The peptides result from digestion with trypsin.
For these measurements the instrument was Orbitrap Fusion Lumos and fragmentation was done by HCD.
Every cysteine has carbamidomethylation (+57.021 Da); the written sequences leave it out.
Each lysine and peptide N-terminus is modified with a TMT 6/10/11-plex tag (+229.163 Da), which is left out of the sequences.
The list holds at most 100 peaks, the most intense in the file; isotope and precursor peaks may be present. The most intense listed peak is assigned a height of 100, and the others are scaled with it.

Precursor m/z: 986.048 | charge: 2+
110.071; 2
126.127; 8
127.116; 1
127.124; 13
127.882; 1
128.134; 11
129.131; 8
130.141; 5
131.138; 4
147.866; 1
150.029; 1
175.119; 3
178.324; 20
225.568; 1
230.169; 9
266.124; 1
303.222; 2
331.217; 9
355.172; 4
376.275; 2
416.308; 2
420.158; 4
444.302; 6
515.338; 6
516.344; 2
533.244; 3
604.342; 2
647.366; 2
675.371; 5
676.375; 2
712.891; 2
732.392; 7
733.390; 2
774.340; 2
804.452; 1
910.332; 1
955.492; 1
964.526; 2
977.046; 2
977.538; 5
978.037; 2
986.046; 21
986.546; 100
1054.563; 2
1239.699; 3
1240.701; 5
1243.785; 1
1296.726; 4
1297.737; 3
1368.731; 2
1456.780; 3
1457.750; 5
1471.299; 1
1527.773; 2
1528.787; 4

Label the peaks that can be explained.
175.119 = y1 +R | 604.342 = y6 | 804.452 = y8 +TV | 1239.699 = y12 | 1296.726 = y13 +G | 331.217 = b1 +T | 444.302 = b2 +I | 515.338 = b3 +A | 675.371 = b4 +C | 732.392 = b5 +G | 1054.563 = b8 +PPQ | 303.222 = a1 | 416.308 = a2 | 977.046 = precursor-H2O++ | 977.538 = precursor-NH3++ | 986.046 = precursor++ | 230.169 = tag ion | 126.127 = reporter ion | 127.124 = reporter ion | 128.134 = reporter ion | 129.131 = reporter ion | 130.141 = reporter ion | 131.138 = reporter ion | 516.344 = b3 isotope | 676.375 = b4 isotope | 733.390 = b5 isotope | 978.037 = precursor-NH3++ isotope | 1297.737 = y13 isotope

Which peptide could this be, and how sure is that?
TIACGPPQLTVGLTASR, almost certain

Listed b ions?
b1, b2, b3, b4, b5 and b8.

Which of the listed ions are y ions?
y1, y6, y8, y12 and y13.

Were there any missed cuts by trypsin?
Missed cleavages: none.

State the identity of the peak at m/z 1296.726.
For m/z 1296.726, the assignment is y13: the last 13 residues (GPPQLTVGLTASR), charge 1+.